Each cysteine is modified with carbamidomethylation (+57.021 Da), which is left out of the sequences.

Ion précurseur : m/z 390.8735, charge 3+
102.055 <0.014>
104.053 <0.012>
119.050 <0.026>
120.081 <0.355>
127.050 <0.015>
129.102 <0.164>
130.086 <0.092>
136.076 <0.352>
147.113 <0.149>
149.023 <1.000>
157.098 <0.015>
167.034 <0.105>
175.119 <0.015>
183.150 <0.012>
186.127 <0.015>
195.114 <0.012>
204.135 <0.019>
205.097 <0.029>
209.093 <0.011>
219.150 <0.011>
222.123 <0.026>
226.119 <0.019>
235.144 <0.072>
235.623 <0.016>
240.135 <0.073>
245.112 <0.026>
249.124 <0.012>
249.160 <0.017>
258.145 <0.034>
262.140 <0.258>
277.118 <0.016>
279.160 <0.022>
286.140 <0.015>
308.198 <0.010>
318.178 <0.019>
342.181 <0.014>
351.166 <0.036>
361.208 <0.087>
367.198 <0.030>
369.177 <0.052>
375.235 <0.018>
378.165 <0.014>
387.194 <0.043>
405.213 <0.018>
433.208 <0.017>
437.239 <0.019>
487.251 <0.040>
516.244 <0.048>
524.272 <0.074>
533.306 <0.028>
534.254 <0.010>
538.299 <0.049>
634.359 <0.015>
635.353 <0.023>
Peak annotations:
102.055: a1
120.081: imm F
129.102: y1-H2O
130.086: y1-NH3
136.076: imm Y
147.113: y1
240.135: b2-H2O
245.112: y2-NH3
249.124: int EF-CO
258.145: b2
262.140: y2
277.118: int EF
361.208: y3
369.177: b3-H2O
378.165: int YVD
405.213: int KEF
516.244: b4-H2O
524.272: y4
534.254: b4
Suggested sequence: EKEFLYVDK [0.99]
Modifications: none; Elemental formula: C55H83N11O17; Calculated mass: 1169.5968 Da; Error: +1.6 ppm; Matched intensity: 50%; Bonds covered: 6 of 8; Precursor neutral mass: 1169.599 Da

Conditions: For digestion, trypsin was used. The instrument was Q Exactive.